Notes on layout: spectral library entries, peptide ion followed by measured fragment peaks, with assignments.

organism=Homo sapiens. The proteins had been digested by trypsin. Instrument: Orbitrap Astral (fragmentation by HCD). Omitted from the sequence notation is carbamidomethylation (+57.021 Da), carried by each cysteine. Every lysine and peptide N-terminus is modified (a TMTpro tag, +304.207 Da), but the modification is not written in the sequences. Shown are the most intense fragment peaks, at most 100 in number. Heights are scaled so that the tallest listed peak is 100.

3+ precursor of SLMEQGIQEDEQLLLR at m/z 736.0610
110.0709 ... 24,
114.0538 ... 21,
136.0760 ... 21,
139.0858 ... 21,
158.0916 ... 20 <y1-17>,
166.0855 ... 20,
169.1325 ... 26,
175.1175 ... 24 <y1>,
176.1599 ... 19,
202.1028 ... 30,
230.1715 ... 28,
238.1186 ... 28,
256.1426 ... 67,
287.1043 ... 20,
308.1960 ... 26,
334.1544 ... 20,
348.2149 ... 74,
371.7264 ... 20,
373.1335 ... 30,
392.2470 ... 50 <b1>,
401.2862 ... 21 <y3>,
420.1848 ... 30,
434.7622 ... 30,
443.1879 ... 20,
467.2533 ... 31,
468.2068 ... 28,
478.2610 ... 27,
498.3005 ... 44,
505.3272 ... 35 <b2>,
528.7936 ... 28,
529.2381 ... 19,
536.3321 ... 20,
544.7857 ... 38,
557.9372 ... 45,
560.8187 ... 24,
563.2952 ... 34 <y9-18^2>,
569.3047 ... 22,
571.7654 ... 37,
580.3764 ... 20,
585.3577 ... 28,
590.3416 ... 19,
591.3091 ... 28,
605.3876 ... 27,
615.8224 ... 58,
617.3966 ... 26,
629.3347 ... 45,
636.3682 ... 100 <b3>,
638.3530 ... 26,
642.4249 ... 47 <y5>,
654.3300 ... 32,
658.2722 ... 24,
660.4210 ... 43,
672.3395 ... 29,
679.4117 ... 28,
681.2993 ... 29,
691.3721 ... 28,
697.4120 ... 37,
704.3190 ... 34,
707.9033 ... 42,
764.4366 ... 26,
765.4120 ... 61 <b4>,
771.4692 ... 39 <y6>,
775.4974 ... 19,
778.8024 ... 62,
800.9220 ... 57,
805.4913 ... 25,
825.2115 ... 75,
829.4736 ... 29,
842.4714 ... 21,
856.4938 ... 32,
884.4807 ... 22,
886.5002 ... 22 <y7>,
887.2905 ... 40,
903.4420 ... 32,
920.5342 ... 28,
947.5476 ... 29,
950.4896 ... 26 <b6>,
997.5372 ... 25 <y8-18>,
1003.4843 ... 28,
1008.0875 ... 29,
1009.5862 ... 52,
1011.0316 ... 41,
1015.5479 ... 20 <y8>,
1017.5530 ... 19,
1024.3406 ... 61,
1028.2955 ... 24,
1061.5756 ... 19,
1089.5533 ... 31,
1122.4449 ... 22,
1125.5920 ... 20 <y9-18>,
1139.4944 ... 33,
1143.5929 ... 34 <y9>,
1143.6566 ... 20,
1154.5696 ... 19,
1174.6676 ... 49,
1236.0559 ... 39,
1256.6761 ... 41 <y10>,
1313.6381 ... 22,
1315.8177 ... 22,
1469.6881 ... 25
Match probability: 99%

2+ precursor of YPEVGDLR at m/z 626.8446
110.0715 ... 1,
112.0866 ... 3 <immonium R-17>,
115.0859 ... 2,
156.1129 ... 2,
157.1075 ... 1 <y1-18>,
158.0923 ... 4 <y1-17>,
175.1188 ... 19 <y1>,
201.1234 ... 1,
227.1016 ... 5 <PE internal>,
228.1696 ... 2,
229.1574 ... 1,
230.1709 ... 2,
253.1663 ... 1,
271.1758 ... 6 <y2-17>,
272.1239 ... 2 <VGD internal>,
288.2028 ... 100 <y2>,
298.1869 ... 2,
304.2309 ... 2,
305.2160 ... 7 <cleaved tag>,
306.1452 ... 1,
323.2239 ... 1,
326.1713 ... 4 <PEV internal>,
357.2123 ... 1,
383.1663 ... 2,
385.2217 ... 1 <y3-18>,
386.2013 ... 2 <y3-17>,
440.2824 ... 13 <a1>,
452.2141 ... 2,
468.2773 ... 27 <b1>,
480.2090 ... 2,
498.2177 ... 6 <PEVGD internal>,
542.2898 ... 1 <y5-17>,
559.3195 ... 10 <y5>,
583.3076 ... 1,
610.0887 ... 1,
666.3796 ... 2 <a3>,
694.3731 ... 10 <b3>,
725.3790 ... 2,
768.3846 ... 3 <y7-17>,
785.4157 ... 13 <y7>,
793.4466 ... 3 <b4>,
820.9682 ... 1,
850.4684 ... 1 <b5>,
948.4813 ... 3,
965.4932 ... 12 <b6>,
1020.5174 ... 1,
1023.5248 ... 3,
1073.5337 ... 1,
1074.5197 ... 3,
1078.5370 ... 1,
1079.5499 ... 1,
1080.5446 ... 2,
1090.5532 ... 6,
1091.5452 ... 10,
1092.5475 ... 15,
1094.5605 ... 5,
1095.5562 ... 11,
1097.5704 ... 10,
1120.5480 ... 1
Match probability: 99%

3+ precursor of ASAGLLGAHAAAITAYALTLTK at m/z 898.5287
110.0709 ... 50 <immonium H>,
120.0798 ... 9,
136.0747 ... 6 <immonium Y>,
154.1417 ... 5,
181.1082 ... 10 <AH-28 internal>,
209.1037 ... 9 <AH internal>,
211.1436 ... 8,
230.1691 ... 5,
232.1762 ... 4,
233.1887 ... 5,
280.1402 ... 7 <AHA internal>,
305.2144 ... 8 <cleaved tag>,
308.1123 ... 5,
348.2577 ... 8 <a1>,
351.1785 ... 8 <AHAA internal>,
376.2582 ... 4 <b1>,
409.2560 ... 8,
422.0991 ... 4,
423.7490 ... 6,
428.2505 ... 8,
437.7701 ... 29,
451.3194 ... 31 <y1>,
475.2537 ... 5,
497.7908 ... 4,
504.3210 ... 8,
508.3379 ... 6,
517.3408 ... 4,
524.3276 ... 6,
527.8177 ... 24,
539.1509 ... 6,
541.8159 ... 49 <b9^2>,
548.7489 ... 4,
552.3004 ... 4,
552.3693 ... 45 <y2>,
553.3811 ... 6,
563.3389 ... 18,
576.3251 ... 4,
577.3331 ... 49 <b10^2>,
591.3387 ... 8 <b4>,
598.8615 ... 6,
605.3409 ... 5,
612.8524 ... 94 <b11^2>,
615.3218 ... 17,
647.8685 ... 6,
648.3712 ... 100 <b12^2>,
649.3825 ... 8,
665.4561 ... 14 <y3>,
666.4500 ... 8,
695.9197 ... 8 <b13-18^2>,
704.4351 ... 17 <b5>,
704.9078 ... 5 <b13^2>,
705.4152 ... 10,
718.4023 ... 10,
724.4614 ... 9,
745.9291 ... 7,
746.4293 ... 7 <b14-18^2>,
755.4363 ... 10 <b14^2>,
764.2821 ... 7,
766.4995 ... 14 <y4>,
781.9617 ... 8 <b15-18^2>,
782.4493 ... 16,
789.5176 ... 4,
790.9507 ... 7 <b15^2>,
791.4609 ... 14,
818.3266 ... 6,
832.0479 ... 13,
834.9243 ... 4,
845.7823 ... 9,
866.5078 ... 6 <y14-17^2>,
872.4818 ... 6 <b16^2>,
874.5297 ... 21 <b7>,
876.0470 ... 8,
878.3889 ... 9,
879.5821 ... 4 <y5>,
886.4365 ... 5,
889.8527 ... 19,
891.9624 ... 24,
902.4111 ... 5,
908.0049 ... 7 <b17^2>,
930.5145 ... 5 <y16-17^2>,
945.5740 ... 38 <b8>,
946.5644 ... 12,
950.6133 ... 13 <y6>,
965.0607 ... 7,
986.0018 ... 6,
993.4739 ... 8,
1006.0751 ... 8 <b19-18^2>,
1043.5233 ... 6,
1082.6169 ... 5 <b9>,
1113.6891 ... 9 <y7>,
1132.6273 ... 4,
1136.0713 ... 6,
1174.6885 ... 6,
1180.6428 ... 6,
1184.7195 ... 11 <y8>,
1266.7251 ... 8,
1267.7778 ... 5 <y9-18>,
1285.7615 ... 11 <y9>,
1314.6453 ... 11,
1337.5200 ... 6
Match probability: 99%

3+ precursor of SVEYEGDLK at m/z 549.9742
110.0708 ... 99,
112.0875 ... 6,
114.0547 ... 5,
120.0807 ... 13,
136.0751 ... 80 <immonium Y>,
143.0811 ... 6,
145.0746 ... 6,
158.0913 ... 9,
169.0604 ... 7,
175.1184 ... 30,
185.0900 ... 5,
187.0702 ... 6,
201.1220 ... 14,
209.1041 ... 12,
213.0891 ... 6,
220.1187 ... 11,
221.1027 ... 18,
228.1694 ... 4,
229.1275 ... 8,
230.1699 ... 18,
233.1796 ... 14,
241.0812 ... 13,
246.1555 ... 23,
247.1066 ... 7,
249.0978 ... 12,
259.0905 ... 6,
265.1164 ... 8,
277.1892 ... 7,
284.0875 ... 4,
293.1112 ... 13,
304.1766 ... 5,
305.2129 ... 17 <cleaved tag>,
318.1286 ... 7,
320.1364 ... 5,
332.1955 ... 5,
357.7067 ... 6,
358.2061 ... 21,
390.3016 ... 6,
392.2527 ... 21 <b1>,
393.2241 ... 10,
396.2336 ... 5,
418.2995 ... 23,
442.2713 ... 5,
451.3190 ... 100 <y1>,
461.1842 ... 5,
463.3199 ... 14 <a2>,
473.3056 ... 10 <b2-18>,
491.3187 ... 22 <b2>,
492.3159 ... 7,
506.3059 ... 49,
513.7780 ... 5,
516.8248 ... 8,
517.2555 ... 5,
519.3500 ... 5,
535.7755 ... 14,
539.3273 ... 7,
542.2732 ... 8,
543.9670 ... 5 <p-18^3>,
544.2888 ... 6 <p-17^3>,
547.3392 ... 53,
551.8773 ... 4,
552.3651 ... 11,
560.3145 ... 6,
564.4048 ... 17 <y2>,
571.2907 ... 6,
571.7938 ... 8,
577.3424 ... 80,
592.3611 ... 19 <a3>,
620.3559 ... 97 <b3>,
648.3907 ... 7,
650.3875 ... 5,
659.3830 ... 4,
667.4059 ... 4,
676.3839 ... 20,
678.8744 ... 5,
679.4339 ... 12 <y3>,
687.4012 ... 9,
703.6224 ... 6,
714.4045 ... 37,
719.8599 ... 7,
728.3680 ... 5,
736.4572 ... 15 <y4>,
755.4240 ... 12 <a4>,
778.4295 ... 6,
782.4005 ... 4,
783.4196 ... 26 <b4>,
805.4291 ... 45,
822.4548 ... 5,
826.4406 ... 4,
829.7698 ... 10,
842.4601 ... 17,
905.4858 ... 8,
933.4822 ... 19,
934.4893 ... 20,
971.4993 ... 9,
972.5068 ... 11,
1084.5122 ... 22 <b7>,
1100.5438 ... 6,
1229.5970 ... 10,
1244.6448 ... 5
Match probability: 99%